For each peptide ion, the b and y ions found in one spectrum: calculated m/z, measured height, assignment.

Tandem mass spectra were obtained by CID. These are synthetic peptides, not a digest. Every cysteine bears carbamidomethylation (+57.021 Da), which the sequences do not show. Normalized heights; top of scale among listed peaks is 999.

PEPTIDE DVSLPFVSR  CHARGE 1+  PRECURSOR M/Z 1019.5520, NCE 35
605.3406 90 y5
718.4246 40 y6
805.4567 60 y7
904.5251 999 y8

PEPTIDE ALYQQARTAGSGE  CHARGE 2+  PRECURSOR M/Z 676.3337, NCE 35
292.1139 154 y3
348.1918 77 b3
420.1725 102 y5
476.2504 128 b4
502.7414 154 y10++
521.2202 461 y6
530.7803 77 b10++
584.2731 999 y11++
604.3090 256 b5
640.8151 77 y12++
748.3584 589 y8
831.4471 615 b7
876.4170 589 y9
932.4948 282 b8
1004.4756 256 y10
1167.5389 128 y11

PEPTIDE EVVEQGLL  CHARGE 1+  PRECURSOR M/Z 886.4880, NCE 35
328.1867 20 b3
430.2660 90 y4
457.2293 30 b4
559.3086 110 y5
585.2878 120 b5
642.3093 150 b6
658.3770 80 y6
755.3934 999 b7
757.4454 10 y7

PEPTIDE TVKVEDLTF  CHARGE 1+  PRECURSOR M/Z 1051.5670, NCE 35
329.2183 20 b3
428.2867 220 b4
495.2449 20 y4
557.3293 290 b5
624.2875 30 y5
672.3563 609 b6
723.3560 20 y6
785.4404 879 b7
851.4509 340 y7
886.4880 999 b8
950.5193 30 y8

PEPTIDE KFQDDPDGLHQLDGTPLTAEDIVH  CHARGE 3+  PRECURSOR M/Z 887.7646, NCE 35
255.1452 10 y2
276.1707 10 b2
368.2292 40 y3
404.2292 30 b3
483.2562 40 y4
497.7638 60 y9++
519.2562 170 b4
577.2673 80 b10++
612.2988 40 y5
634.2831 400 b5
641.2966 280 b11++
683.3359 90 y6
690.8539 10 y13++
697.8386 250 b12++
731.3359 20 b6
755.3521 519 b13++
783.8628 80 b14++
784.3835 200 y7
823.4127 210 y15++
834.3867 999 b15++
846.3629 290 b7
897.4677 30 y8
908.4654 280 y17++
939.4550 140 b17++
965.9789 20 y18++
989.9789 70 b18++
994.5204 869 y9
1014.5052 689 y19++
1016.4683 230 b9
1025.4974 90 b19++
1072.0188 150 y20++
1090.0188 90 b20++
1095.5681 70 y10
1129.5322 80 y21++
1147.5322 280 b21++
1152.5895 340 y11
1153.5272 260 b10
1193.5615 30 y22++
1204.0742 310 b22++
1253.6084 619 b23++
1267.0957 130 y23++
1267.6165 420 y12
1380.7006 140 y13
1394.6699 10 b12
1508.7592 20 y14
1509.6969 30 b13
1667.7660 20 b15

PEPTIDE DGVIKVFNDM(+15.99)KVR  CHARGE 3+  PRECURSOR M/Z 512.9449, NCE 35
175.1190 102 y1
272.1241 179 b3
274.1874 128 y2
275.1625 410 y4++
332.6760 102 y5++
385.2082 128 b4
389.6974 102 y6++
402.2823 102 y3
437.2451 26 b8++
463.2317 77 y7++
494.7585 589 b9++
549.3177 77 y4
568.2762 102 b10++
576.8134 615 y9++
612.3715 77 b6
632.3237 26 b11++
633.3553 999 y10++
664.3447 77 y5
681.8579 26 b12++
682.8896 128 y11++
711.4003 102 y12++
759.4399 51 b7
778.3876 51 y6
988.5098 102 b9

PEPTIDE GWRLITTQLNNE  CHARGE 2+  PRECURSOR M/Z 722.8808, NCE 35
244.1080 10 b2
262.1034 80 y2
376.1463 130 y3
400.2092 350 b3
489.2303 210 y4
513.2932 80 b4
535.3113 40 b9++
592.3328 210 b10++
601.3304 80 y10++
617.2889 200 y5
626.3773 999 b5
649.3542 340 b11++
694.3701 80 y11++
727.4250 70 b6
819.3843 589 y7
828.4727 350 b7
932.4683 70 y8
956.5312 460 b8
1045.5524 230 y9
1069.6152 450 b9
1183.6582 280 b10
1201.6536 30 y10

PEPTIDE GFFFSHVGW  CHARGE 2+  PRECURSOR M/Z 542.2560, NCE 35
205.0972 300 y1
262.1186 130 y2
352.1656 380 b3
361.1870 110 y3
362.1661 20 b6++
366.6768 10 y6++
411.7003 40 b7++
440.2110 999 y7++
498.2459 250 y4
499.2340 160 b4
513.7452 160 y8++
585.2780 340 y5
586.2660 130 b5
723.3250 130 b6
732.3464 659 y6
822.3933 210 b7
879.4148 909 y7

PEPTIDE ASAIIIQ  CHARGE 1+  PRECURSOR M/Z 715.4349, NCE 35
260.1605 40 y2
343.1976 160 b4
373.2445 90 y3
456.2816 779 b5
486.3286 40 y4
557.3657 20 y5
569.3657 999 b6

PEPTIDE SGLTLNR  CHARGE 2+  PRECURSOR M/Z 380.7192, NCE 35
145.0608 47 b2
175.1190 47 y1
258.1448 328 b3
289.1619 172 y2
308.6925 312 y5++
359.1925 250 b4
402.2459 421 y3
472.2766 78 b5
503.2936 999 y4
586.3195 31 b6
616.3777 140 y5
673.3992 16 y6

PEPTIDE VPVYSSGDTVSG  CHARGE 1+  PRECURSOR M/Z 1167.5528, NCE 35
459.2602 30 b4
535.2358 20 y6
546.2922 40 b5
622.2679 30 y7
633.3243 20 b6
690.3457 30 b7
709.2999 80 y8
805.3727 330 b8
872.3632 130 y9
906.4203 390 b9
1005.4888 999 b10
1068.4844 60 y11
1092.5208 160 b11